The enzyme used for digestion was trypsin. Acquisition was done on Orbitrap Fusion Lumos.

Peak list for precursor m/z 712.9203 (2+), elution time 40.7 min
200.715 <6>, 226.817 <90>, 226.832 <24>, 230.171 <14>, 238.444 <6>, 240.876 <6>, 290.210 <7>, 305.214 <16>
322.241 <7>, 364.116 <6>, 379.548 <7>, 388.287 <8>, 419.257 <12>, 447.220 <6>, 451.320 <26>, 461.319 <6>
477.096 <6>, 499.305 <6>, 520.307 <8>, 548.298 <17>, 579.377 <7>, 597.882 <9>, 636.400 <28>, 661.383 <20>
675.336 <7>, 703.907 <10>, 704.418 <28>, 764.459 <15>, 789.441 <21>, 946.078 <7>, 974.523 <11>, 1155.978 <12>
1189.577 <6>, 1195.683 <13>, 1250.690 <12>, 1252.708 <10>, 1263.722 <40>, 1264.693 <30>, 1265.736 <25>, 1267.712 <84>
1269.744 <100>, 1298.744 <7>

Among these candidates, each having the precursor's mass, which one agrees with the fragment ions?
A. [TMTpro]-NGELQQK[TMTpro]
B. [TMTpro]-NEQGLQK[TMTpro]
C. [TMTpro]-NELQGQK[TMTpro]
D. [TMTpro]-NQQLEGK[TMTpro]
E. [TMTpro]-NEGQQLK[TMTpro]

C, peptide [TMTpro]-NELQGQK[TMTpro].

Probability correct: 0.99
Explained peaks:
whole tag: 305.214
b1: 419.257
y1: 451.320
a2: 520.307
b2: 548.298
y2: 579.377
y3: 636.400
b3: 661.383
y4: 764.459
b4: 789.441
b6: 974.523